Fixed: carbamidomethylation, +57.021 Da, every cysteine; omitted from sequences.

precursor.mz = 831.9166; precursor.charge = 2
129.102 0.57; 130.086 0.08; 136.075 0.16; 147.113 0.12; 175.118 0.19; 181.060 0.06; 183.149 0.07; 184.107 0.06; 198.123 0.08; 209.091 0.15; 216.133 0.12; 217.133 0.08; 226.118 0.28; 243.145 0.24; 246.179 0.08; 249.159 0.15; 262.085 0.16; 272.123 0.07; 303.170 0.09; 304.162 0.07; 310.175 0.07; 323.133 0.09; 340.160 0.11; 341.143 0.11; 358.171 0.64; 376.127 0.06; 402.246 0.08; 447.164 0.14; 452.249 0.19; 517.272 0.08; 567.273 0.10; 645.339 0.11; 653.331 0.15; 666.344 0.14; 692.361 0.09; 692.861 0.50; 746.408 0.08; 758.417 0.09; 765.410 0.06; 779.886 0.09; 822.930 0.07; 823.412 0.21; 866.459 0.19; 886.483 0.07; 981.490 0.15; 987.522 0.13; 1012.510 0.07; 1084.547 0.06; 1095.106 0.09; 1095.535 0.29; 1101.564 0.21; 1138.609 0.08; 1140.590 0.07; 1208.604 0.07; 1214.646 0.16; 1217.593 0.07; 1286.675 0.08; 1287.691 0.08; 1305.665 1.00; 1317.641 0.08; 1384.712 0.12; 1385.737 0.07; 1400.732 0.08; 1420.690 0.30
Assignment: unassigned
Measured neutral mass: 1661.819 Da

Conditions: The sample originates from Nasonia vitripennis. The protease here was trypsin. Instrument used: Q Exactive HF.